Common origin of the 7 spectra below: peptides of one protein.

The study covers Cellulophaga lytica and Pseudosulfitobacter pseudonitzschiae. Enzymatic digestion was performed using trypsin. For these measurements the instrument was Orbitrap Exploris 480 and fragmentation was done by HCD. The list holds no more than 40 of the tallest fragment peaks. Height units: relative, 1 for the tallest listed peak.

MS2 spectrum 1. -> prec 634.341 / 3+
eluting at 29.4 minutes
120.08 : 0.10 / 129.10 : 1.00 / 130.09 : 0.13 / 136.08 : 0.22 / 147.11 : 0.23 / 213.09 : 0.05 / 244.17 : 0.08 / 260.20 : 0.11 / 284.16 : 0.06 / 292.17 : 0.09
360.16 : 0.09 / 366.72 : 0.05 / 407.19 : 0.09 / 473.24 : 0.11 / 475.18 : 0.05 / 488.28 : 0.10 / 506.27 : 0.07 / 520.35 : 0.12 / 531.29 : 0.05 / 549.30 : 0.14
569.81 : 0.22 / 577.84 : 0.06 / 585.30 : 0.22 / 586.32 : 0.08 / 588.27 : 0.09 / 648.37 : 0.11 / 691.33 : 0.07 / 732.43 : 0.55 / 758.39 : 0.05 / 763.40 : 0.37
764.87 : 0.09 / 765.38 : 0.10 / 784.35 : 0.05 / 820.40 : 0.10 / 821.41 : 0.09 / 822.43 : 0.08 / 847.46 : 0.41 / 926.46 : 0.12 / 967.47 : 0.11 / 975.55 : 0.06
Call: SGIKYVDYKDPDFLIK - 99%
Identified fragments: 120.08: immonium F, 129.10: y1-H2O+, 130.09: y1-NH3+, 136.08: immonium Y, 147.11: y1+, 213.09: internal DP, 260.20: y2+, 292.17: internal KY, 360.16: internal PDF, 366.72: y6++, 407.19: internal DYK, 473.24: internal PDFL, 475.18: internal DPDF, 488.28: y8++, 520.35: y4+, 531.29: b5-H2O+, 549.30: b5+, 569.81: y9++, 585.30: b10++, 586.32: y14+++, 648.37: b6+, 691.33: b12++, 732.43: y6+, 758.39: y12++, 763.40: b7+, 764.87: b13++, 765.38: b13++ 13C, 821.41: b14++, 822.43: y13++, 847.46: y7+, 926.46: b8+, 975.55: y8+

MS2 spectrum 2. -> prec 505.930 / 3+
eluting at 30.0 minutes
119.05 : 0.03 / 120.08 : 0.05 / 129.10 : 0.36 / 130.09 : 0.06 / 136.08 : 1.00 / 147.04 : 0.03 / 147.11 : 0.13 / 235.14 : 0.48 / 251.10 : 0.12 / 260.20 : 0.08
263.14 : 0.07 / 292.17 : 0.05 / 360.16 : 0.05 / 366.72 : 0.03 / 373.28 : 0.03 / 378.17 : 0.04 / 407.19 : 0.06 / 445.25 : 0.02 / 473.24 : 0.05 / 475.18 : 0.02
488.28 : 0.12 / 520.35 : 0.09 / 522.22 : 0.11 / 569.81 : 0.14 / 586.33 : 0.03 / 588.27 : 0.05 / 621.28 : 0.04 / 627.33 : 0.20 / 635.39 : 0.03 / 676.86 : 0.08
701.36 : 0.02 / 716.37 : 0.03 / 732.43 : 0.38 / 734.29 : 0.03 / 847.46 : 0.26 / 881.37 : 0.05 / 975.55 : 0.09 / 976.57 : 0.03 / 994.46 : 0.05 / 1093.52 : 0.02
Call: YVDYKDPDFLIK - 99%
Identified fragments: 120.08: immonium F, 129.10: y1-H2O+, 130.09: y1-NH3+, 136.08: immonium Y, 147.11: y1+, 235.14: a2+, 260.20: y2+, 263.14: b2+, 292.17: internal YK, 360.16: b3-H2O+, 366.72: y6++, 373.28: y3+, 378.17: b3+, 407.19: internal DYK, 473.24: internal PDFL, 475.18: internal DPDF, 488.28: y8++, 520.35: y4+, 522.22: internal DYKD, 569.81: y9++, 586.33: internal PDFLI, 627.33: y10++, 676.86: y11++, 732.43: y6+, 847.46: y7+, 975.55: y8+

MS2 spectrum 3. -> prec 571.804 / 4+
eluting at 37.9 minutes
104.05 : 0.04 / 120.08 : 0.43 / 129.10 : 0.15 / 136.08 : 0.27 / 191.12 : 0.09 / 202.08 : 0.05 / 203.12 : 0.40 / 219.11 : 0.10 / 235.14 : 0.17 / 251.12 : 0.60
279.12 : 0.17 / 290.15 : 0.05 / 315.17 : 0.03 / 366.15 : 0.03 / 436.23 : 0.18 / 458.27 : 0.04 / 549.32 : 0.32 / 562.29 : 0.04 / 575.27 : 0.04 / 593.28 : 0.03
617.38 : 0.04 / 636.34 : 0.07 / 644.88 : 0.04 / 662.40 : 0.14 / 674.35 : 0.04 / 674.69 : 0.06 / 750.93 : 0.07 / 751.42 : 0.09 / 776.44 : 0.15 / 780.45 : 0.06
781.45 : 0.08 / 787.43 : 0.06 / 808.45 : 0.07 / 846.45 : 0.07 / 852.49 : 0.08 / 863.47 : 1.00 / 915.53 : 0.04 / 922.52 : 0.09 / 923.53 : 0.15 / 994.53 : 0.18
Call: YVDYKDPDFLIKLVNEQGK - 99%
Identified fragments: 120.08: immonium F, 129.10: y1-H2O+, 136.08: immonium Y, 235.14: a2+, 315.17: y3-NH3+, 458.27: y8++, 575.27: y5+, 636.34: y16+++, 644.88: y11++, 674.35: y6+, 674.69: y17+++, 750.93: y13++, 751.42: y13++ 13C, 787.43: y7+, 808.45: y14++, 846.45: b14-H2O++, 863.47: y15-H2O++, 915.53: y8+
Likely interfering peptide: FMSNLLNFR (2+, m/z 571.30): 279.12: b2+, 366.15: b3+, 436.23: y3+, 549.32: y4+, 593.28: b5+, 662.40: y5+, 776.44: y6+

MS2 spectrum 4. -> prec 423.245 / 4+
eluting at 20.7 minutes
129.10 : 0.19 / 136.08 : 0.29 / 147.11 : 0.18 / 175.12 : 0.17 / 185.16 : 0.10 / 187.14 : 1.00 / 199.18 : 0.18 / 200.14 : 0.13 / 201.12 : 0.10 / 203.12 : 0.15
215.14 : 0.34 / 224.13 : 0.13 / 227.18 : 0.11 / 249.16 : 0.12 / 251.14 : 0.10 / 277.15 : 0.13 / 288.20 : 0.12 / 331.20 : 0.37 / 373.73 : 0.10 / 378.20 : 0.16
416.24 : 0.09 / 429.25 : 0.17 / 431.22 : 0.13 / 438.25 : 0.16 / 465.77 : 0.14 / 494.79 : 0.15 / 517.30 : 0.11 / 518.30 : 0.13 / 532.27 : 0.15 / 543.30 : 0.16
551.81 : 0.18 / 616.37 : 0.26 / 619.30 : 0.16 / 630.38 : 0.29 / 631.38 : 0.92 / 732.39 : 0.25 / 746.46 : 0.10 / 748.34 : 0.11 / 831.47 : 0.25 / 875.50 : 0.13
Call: YLTPLNIETNKQKK - 99%
Identified fragments: 129.10: y1-H2O+, 136.08: immonium Y, 147.11: y1+, 249.16: a2+, 277.15: b2+, 373.73: y6++, 378.20: b3+, 429.25: y7-H2O++, 438.25: y7++, 494.79: y8++, 543.30: y9-NH3++, 551.81: y9++, 746.46: y6+, 875.50: y7+

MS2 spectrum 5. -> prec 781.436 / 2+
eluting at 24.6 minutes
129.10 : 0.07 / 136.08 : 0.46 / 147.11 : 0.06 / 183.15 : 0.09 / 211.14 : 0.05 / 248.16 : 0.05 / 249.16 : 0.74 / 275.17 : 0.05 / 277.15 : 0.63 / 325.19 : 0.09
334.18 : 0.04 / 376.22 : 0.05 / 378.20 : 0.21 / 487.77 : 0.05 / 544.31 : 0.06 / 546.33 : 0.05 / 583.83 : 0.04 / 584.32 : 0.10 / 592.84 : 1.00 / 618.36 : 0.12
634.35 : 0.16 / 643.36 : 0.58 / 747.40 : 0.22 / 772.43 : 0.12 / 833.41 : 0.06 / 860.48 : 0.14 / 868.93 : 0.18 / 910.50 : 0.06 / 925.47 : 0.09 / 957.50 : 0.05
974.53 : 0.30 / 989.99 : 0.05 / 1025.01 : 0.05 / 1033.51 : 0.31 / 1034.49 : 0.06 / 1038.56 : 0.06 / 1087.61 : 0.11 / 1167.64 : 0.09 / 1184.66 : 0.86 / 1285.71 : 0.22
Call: YLTPLNIETNKQK - 99%
Identified fragments: 129.10: y1-H2O+, 136.08: immonium Y, 147.11: y1+, 183.15: internal PL-CO, 211.14: internal PL, 249.16: a2+, 275.17: y2+, 277.15: b2+, 325.19: internal PLN, 378.20: b3+, 487.77: y8++, 544.31: y9++, 583.83: y10-H2O++, 584.32: y10-NH3++, 592.84: y10++, 618.36: y5+, 634.35: y11-H2O++, 643.36: y11++, 747.40: y6+, 772.43: parent-H2O++, 860.48: y7+, 957.50: y8-NH3+, 974.53: y8+, 1087.61: y9+, 1167.64: y10-NH3+, 1184.66: y10+, 1285.71: y11+

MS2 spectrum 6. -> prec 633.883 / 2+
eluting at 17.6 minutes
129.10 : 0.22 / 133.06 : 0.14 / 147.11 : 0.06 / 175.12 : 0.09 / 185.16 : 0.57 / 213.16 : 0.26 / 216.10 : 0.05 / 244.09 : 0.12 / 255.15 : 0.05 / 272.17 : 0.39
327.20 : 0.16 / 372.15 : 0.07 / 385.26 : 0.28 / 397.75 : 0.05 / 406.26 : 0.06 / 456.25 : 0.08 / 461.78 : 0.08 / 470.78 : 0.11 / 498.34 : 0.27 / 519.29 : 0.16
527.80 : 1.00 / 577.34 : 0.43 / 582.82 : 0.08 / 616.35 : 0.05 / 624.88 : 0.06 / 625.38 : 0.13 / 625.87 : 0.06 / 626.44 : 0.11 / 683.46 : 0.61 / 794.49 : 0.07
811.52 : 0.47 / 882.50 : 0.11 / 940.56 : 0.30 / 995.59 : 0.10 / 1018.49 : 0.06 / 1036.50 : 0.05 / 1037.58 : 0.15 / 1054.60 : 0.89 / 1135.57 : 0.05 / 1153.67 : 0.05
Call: LVNEQGKLLPR - 99%
Identified fragments: 175.12: y1+, 185.16: a2+, 213.16: b2+, 216.10: internal NE-CO, 244.09: internal NE, 255.15: y2-NH3+, 272.17: y2+, 327.20: b3+, 372.15: internal NEQ, 385.26: y3+, 397.75: y7-NH3++, 406.26: y7++, 456.25: b4+, 461.78: y8-H2O++, 470.78: y8++, 498.34: y4+, 519.29: y9-NH3++, 527.80: y9++, 577.34: y10++, 624.88: parent-H2O++, 626.44: y5+, 683.46: y6+, 794.49: y7-NH3+, 811.52: y7+, 882.50: b8+, 940.56: y8+, 995.59: b9+, 1037.58: y9-NH3+, 1054.60: y9+, 1153.67: y10+

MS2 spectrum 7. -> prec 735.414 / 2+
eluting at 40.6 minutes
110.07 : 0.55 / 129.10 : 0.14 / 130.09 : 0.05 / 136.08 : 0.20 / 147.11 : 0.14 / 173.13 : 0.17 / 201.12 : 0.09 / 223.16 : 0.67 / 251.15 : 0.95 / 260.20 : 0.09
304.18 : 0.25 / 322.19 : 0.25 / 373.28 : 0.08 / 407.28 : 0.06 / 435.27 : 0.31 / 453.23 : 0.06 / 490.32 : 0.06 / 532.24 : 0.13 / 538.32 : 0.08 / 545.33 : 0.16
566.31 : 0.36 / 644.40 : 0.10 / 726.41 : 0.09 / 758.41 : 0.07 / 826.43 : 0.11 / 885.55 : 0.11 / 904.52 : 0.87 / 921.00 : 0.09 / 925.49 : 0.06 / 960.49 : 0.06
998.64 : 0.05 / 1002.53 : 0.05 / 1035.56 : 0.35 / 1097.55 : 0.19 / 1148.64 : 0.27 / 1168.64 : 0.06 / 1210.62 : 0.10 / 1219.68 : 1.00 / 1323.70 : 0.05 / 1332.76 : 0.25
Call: HLALMPYVGDLLK - 99%
Identified fragments: 110.07: immonium H, 129.10: y1-H2O+, 130.09: y1-NH3+, 136.08: immonium Y, 147.11: y1+, 223.16: a2+, 251.15: b2+, 260.20: y2+, 304.18: b3-H2O+, 322.19: b3+, 373.28: y3+, 407.28: a4+, 435.27: b4+, 532.24: internal PYVGD, 538.32: a5+, 545.33: y5+, 566.31: b5+, 644.40: y6+, 726.41: parent-H2O++, 826.43: b7+, 904.52: y8+, 925.49: b8+, 1035.56: y9+, 1097.55: b10+, 1148.64: y10+, 1210.62: b11+, 1219.68: y11+, 1323.70: b12+, 1332.76: y12+

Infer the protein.
Small ribosomal subunit protein bS18 (rpsR, F0RHN6, Cellulophaga lytica).

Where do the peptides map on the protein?
YLTPLNIETNKQK (18-30), YLTPLNIETNKQKK (18-31), SGIKYVDYKDPDFLIK (38-53), YVDYKDPDFLIK (42-53), YVDYKDPDFLIKLVNEQGK (42-60), LVNEQGKLLPR (54-64), HLALMPYVGDLLK (86-98).

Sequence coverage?
Coverage = 54/98 residues = 55%.